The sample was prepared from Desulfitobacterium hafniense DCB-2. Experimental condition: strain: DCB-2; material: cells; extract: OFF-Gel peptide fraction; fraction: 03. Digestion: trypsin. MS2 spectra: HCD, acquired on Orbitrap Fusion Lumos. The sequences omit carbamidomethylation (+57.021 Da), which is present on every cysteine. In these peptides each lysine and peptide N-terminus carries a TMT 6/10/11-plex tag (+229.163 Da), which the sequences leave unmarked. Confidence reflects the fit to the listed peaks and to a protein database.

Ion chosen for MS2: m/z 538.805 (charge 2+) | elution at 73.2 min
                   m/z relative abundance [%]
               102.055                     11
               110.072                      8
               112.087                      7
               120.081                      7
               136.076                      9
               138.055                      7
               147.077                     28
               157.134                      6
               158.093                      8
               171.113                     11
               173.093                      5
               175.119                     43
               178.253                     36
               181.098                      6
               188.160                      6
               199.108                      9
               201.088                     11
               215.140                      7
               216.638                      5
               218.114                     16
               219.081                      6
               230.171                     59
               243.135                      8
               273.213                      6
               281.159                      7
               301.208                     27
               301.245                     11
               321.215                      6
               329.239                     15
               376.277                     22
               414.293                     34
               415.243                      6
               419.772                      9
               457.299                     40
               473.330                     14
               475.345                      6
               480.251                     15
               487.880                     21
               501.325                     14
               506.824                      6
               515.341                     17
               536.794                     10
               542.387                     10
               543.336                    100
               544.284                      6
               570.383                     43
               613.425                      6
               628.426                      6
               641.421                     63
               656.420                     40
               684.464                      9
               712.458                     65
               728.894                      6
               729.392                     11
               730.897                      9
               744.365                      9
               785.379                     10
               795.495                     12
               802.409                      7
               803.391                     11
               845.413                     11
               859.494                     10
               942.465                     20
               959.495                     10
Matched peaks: {"147.077": "y1 +Q", "218.114": "y2 +A", "329.239": "b1 +V", "457.299": "b2 +Q", "570.383": "b3 +L", "641.421": "b4 +A", "712.458": "b5 +A", "859.494": "b6 +M(+15.99)", "201.088": "y2-NH3", "795.495": "b6-CH4SO", "301.245": "a1", "542.387": "a3", "613.425": "a4", "684.464": "a5", "230.171": "intact tag"}
What it could be:
1. VQLAAM(+15.99)AQ (0.99)
Modified residues: oxidation on M6 | Elemental formula: C43[13C]4H82N11[15N]O14S | Intensity explained: 37% | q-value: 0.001 | From protein: Adenosylhomocysteinase (ahcY, B8G010) | Position in protein: 314-321 | Precursor neutral mass: 1075.595 Da | Residues the ladder does not order: none